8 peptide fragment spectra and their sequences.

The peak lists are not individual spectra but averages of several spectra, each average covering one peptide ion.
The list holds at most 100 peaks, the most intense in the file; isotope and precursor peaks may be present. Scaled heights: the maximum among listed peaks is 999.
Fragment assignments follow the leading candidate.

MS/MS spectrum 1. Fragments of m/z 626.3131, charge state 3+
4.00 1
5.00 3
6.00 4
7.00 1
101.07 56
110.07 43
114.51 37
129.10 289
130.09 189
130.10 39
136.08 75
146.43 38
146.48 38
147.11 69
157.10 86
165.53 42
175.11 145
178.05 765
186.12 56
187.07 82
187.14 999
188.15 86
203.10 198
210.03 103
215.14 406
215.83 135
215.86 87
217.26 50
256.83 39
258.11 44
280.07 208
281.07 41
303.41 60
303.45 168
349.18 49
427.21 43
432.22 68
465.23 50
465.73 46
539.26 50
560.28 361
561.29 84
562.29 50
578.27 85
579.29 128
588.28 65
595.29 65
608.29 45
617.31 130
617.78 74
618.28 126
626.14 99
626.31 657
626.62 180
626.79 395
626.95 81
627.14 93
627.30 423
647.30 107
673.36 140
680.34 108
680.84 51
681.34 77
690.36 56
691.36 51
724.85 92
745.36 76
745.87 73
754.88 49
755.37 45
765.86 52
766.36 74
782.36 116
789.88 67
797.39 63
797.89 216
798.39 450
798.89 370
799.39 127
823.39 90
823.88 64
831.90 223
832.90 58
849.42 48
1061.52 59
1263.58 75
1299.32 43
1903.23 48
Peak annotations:
129.10,y1-H2O
130.09,y1-NH3
130.10,y1-H2O isotope
147.11,y1
186.12,y2-H2O
187.14,a2
188.15,a2 isotope
215.14,b2
432.22,y4
560.28,y6
561.29,y6 isotope
562.29,y6 2nd isotope
626.31,parent(3+)
673.36,y7
724.85,y15(2+)
782.36,y16(2+)
798.39,b8-H2O
799.39,b8-H2O isotope
823.39,y17-NH3(2+)
823.88,y17-NH3(2+) isotope
831.90,y17(2+)
1061.52,y11
1263.58,y13
Possible peptides:
1) TIVDGKDSTGTEIAGNNGK (prob. 99%)
Formula: C76H129N23O32
Bond coverage: 9 of 18

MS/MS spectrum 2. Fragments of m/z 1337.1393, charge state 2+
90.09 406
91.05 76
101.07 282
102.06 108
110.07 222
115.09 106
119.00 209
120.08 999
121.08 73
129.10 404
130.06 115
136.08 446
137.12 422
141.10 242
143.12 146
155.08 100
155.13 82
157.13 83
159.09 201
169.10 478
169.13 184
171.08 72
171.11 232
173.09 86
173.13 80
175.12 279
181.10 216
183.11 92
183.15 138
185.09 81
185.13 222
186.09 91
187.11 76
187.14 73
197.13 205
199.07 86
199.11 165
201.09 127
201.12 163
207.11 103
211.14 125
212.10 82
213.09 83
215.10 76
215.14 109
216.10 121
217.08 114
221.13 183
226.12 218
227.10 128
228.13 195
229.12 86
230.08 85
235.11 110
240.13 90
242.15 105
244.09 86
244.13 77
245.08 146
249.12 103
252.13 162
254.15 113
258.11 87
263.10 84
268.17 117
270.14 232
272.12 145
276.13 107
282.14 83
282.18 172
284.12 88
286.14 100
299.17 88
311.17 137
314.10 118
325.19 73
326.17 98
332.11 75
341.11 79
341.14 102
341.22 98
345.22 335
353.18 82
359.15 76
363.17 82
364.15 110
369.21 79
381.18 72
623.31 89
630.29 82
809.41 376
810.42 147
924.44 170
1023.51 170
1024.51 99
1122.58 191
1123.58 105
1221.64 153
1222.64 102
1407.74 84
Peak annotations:
101.07,Q immonium
102.06,E immonium
120.08,F immonium
121.08,F immonium isotope
136.08,Y immonium
175.12,y1
221.13,a2
249.12,b2
272.12,internal-N[+0.9840]GV
286.14,internal-DAV
345.22,y3
364.15,b3
623.31,y5
809.41,y7
810.42,y7 isotope
924.44,y8
1023.51,y9
1024.51,y9 isotope
1122.58,y10
1123.58,y10 isotope
1221.64,y11
1222.64,y11 isotope
1407.74,y13
Possible peptides:
1) TFDN[+0.9840]GVICASEQSVVVVDSVYDAVR (prob. 90%)
Formula: C115H181N29O42S
Bond coverage: 11 of 24

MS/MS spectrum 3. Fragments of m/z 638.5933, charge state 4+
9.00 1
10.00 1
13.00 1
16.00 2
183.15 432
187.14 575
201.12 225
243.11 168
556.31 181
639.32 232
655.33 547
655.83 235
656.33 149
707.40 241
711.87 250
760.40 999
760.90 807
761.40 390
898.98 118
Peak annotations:
201.12,b2
243.11,internal-NQ
556.31,b5
655.33,y11(2+)
655.83,y11(2+) isotope
656.33,y11(2+) 2nd isotope
707.40,y5
711.87,y12(2+)
760.40,y13(2+)
760.90,y13(2+) isotope
761.40,y13(2+) 2nd isotope
Possible peptides:
1) TVINQVTYLPIASEVTDVNRYR (prob. 90%)
Formula: C113H183N31O36
Bond coverage: 6 of 21

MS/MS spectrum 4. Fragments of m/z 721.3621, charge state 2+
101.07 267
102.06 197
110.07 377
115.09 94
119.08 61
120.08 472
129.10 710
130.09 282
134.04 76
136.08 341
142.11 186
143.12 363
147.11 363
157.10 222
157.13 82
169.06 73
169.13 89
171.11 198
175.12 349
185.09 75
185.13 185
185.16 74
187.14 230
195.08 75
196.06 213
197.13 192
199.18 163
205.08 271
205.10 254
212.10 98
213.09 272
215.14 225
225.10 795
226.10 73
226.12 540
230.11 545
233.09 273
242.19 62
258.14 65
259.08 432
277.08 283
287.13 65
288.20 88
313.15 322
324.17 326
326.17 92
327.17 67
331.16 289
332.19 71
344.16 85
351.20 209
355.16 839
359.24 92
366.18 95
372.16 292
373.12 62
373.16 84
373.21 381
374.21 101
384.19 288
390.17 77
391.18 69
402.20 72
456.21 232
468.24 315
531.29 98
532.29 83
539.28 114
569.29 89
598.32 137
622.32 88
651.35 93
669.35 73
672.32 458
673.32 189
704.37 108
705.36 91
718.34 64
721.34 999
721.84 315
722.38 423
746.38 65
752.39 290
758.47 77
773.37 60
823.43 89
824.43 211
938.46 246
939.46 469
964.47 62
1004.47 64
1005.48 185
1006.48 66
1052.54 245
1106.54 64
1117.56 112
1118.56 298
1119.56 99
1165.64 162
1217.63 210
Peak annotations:
101.07,Q immonium
102.06,E immonium
134.04,y1
205.08,y2
212.10,b2-H2O
213.09,b2-NH3
230.11,b2
313.15,b3-H2O
331.16,b3
384.19,b4-H2O
402.20,b4
598.32,b6
651.35,b7-H2O
669.35,b7
672.32,y6
673.32,y6 isotope
752.39,b8-H2O
773.37,y7
1106.54,b11-H2O
Possible peptides:
1) TQTAPVATPQELAD (prob. 99%)
Formula: C61H100N16O24
Bond coverage: 8 of 13

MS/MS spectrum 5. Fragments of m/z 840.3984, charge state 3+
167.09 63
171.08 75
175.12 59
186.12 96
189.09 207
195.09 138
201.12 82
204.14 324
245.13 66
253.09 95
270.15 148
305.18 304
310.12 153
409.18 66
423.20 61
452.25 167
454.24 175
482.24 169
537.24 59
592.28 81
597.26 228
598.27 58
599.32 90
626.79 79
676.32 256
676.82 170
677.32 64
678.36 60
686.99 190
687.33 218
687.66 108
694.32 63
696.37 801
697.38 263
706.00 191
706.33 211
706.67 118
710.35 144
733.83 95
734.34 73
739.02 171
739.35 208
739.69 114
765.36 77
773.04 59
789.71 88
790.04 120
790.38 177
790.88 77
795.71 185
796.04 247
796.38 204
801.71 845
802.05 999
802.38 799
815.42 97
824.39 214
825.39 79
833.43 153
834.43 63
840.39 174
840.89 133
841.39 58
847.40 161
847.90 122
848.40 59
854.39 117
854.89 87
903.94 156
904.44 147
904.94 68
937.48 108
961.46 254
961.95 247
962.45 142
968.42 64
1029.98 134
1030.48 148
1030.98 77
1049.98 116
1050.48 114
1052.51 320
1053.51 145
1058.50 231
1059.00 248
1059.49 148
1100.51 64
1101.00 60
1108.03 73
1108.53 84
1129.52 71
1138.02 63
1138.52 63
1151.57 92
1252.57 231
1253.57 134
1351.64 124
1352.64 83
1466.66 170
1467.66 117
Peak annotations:
167.09,internal-GH-CO
171.08,b2-H2O
186.12,y2-H2O
189.09,b2
195.09,internal-GH
201.12,internal-TV
204.14,y2
245.13,internal-PF
253.09,internal-HD
270.15,b3-H2O
305.18,y3
310.12,internal-GHD
409.18,internal-VGHD
423.20,internal-GHDL
452.25,y4
454.24,a5
482.24,b5
597.26,b6
598.27,b6 isotope
599.32,y5
678.36,y6-H2O
696.37,y6
697.38,y6 isotope
710.35,b7
815.42,y7-H2O
824.39,b8
825.39,b8 isotope
833.43,y7
834.43,y7 isotope
937.48,b9
1052.51,b10
1053.51,b10 isotope
1151.57,b11
Possible peptides:
1) STVGHDLNLDVC[+57.0215]SKC[+57.0215]HPFFTGK (prob. 99%)
Formula: C109H167N31O34S2
Bond coverage: 14 of 21

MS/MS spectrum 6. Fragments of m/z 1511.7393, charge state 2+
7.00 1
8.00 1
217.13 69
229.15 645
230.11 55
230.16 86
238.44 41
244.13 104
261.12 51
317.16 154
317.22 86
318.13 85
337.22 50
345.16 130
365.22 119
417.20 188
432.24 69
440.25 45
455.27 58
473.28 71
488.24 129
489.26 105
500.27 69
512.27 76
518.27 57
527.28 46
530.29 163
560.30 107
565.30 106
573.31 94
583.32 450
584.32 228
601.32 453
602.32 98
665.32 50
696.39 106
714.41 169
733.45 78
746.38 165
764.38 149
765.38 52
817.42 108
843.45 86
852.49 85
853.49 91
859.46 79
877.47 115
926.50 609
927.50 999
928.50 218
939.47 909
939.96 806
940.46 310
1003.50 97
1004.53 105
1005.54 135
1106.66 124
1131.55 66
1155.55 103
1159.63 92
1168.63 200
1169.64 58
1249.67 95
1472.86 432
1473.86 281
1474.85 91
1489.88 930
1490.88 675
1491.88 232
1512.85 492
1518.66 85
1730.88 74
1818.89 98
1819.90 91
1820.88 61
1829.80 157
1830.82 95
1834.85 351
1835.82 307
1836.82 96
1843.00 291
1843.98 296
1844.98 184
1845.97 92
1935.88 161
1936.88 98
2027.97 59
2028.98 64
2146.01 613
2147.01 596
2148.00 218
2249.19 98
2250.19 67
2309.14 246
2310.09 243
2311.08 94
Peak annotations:
317.22,y3
318.13,b3
417.20,b4
432.24,y4
489.26,y5
512.27,b5-H2O
530.29,b5
560.30,y6
583.32,b6-H2O
584.32,b6-H2O isotope
601.32,b6
602.32,b6 isotope
696.39,b7-H2O
714.41,b7
746.38,y7
817.42,y8
859.46,b8-H2O
877.47,b8
1003.50,y10
1131.55,y11
1834.85,y18
1935.88,y19
1936.88,y19 isotope
2146.01,y21
2147.01,y21 isotope
2148.00,y21 2nd isotope
Possible peptides:
1) TSEVIAIYPITPSSTMAEQADAWAGN[+0.9840]GLK (prob. 99%)
Formula: C133H208N32O46S
Bond coverage: 16 of 28

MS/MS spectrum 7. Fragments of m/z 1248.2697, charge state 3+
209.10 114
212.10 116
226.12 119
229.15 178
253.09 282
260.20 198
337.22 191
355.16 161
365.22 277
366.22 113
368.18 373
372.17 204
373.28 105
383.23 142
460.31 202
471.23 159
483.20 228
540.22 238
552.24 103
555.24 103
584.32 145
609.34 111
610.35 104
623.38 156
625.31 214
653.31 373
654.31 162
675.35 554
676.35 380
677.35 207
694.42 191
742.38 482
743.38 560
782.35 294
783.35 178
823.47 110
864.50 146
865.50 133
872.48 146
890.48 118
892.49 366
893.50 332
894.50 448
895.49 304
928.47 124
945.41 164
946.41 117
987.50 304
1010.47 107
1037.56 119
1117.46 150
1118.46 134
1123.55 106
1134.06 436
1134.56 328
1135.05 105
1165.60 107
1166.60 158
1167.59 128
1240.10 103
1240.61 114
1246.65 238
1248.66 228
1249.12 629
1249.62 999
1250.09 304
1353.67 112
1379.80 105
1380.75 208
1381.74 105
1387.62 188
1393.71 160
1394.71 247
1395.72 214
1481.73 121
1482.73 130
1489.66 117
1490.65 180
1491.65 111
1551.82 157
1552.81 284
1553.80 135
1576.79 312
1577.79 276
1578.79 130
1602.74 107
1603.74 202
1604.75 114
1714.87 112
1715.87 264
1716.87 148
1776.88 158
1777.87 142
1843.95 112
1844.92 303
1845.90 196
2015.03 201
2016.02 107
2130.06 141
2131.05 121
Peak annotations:
675.35,y6
676.35,y6 isotope
677.35,y6 2nd isotope
864.50,a8
865.50,a8 isotope
872.48,y8-NH3
892.49,b8
893.50,b8 isotope
1123.55,b20-NH3(2+)
1165.60,y10
1240.10,b22(2+)
1240.61,b22(2+) isotope
1246.65,b12
1393.71,b13
1394.71,b13 isotope
1395.72,b13 2nd isotope
1482.73,y26(2+)
1576.79,y28(2+)
1776.88,y15-H2O
1777.87,y15-H2O isotope
Possible peptides:
1) SRFSLSTLPAADFPN[+0.9840]LDDWQSEVEFTLPQATMK (prob. 90%)
Formula: C168H252N40O55S
Bond coverage: 8 of 32

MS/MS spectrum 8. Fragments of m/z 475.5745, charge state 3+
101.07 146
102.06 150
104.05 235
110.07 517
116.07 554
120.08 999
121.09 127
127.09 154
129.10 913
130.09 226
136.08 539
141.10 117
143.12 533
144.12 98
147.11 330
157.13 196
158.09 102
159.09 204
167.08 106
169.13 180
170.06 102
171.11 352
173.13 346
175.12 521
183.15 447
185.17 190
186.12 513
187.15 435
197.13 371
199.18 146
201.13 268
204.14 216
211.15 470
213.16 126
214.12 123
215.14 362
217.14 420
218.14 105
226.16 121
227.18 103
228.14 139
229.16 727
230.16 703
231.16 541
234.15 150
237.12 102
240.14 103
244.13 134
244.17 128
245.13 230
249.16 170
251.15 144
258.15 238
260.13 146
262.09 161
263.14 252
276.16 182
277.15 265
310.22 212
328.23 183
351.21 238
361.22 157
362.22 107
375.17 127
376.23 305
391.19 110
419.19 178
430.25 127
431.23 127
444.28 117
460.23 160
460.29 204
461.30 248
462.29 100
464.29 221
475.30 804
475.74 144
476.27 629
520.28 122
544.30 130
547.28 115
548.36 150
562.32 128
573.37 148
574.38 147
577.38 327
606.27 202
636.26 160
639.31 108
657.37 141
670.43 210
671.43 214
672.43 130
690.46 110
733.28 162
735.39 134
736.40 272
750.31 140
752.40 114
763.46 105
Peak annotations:
102.06,E immonium
104.05,M immonium
129.10,y1-H2O
130.09,y1-NH3
136.08,Y immonium
147.11,y1
187.15,a2
197.13,b2-H2O
215.14,b2
258.15,y2-H2O
276.16,y2
310.22,b3-H2O
328.23,b3
391.19,y3
562.32,b5
636.26,y6
733.28,y7-NH3
750.31,y7
Possible peptides:
1) TLLYAINGGMDEK (prob. 99%)
Formula: C62H101N15O21S
Bond coverage: 8 of 12

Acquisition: The specimen is from Escherichia coli. The fragments were produced by HCD.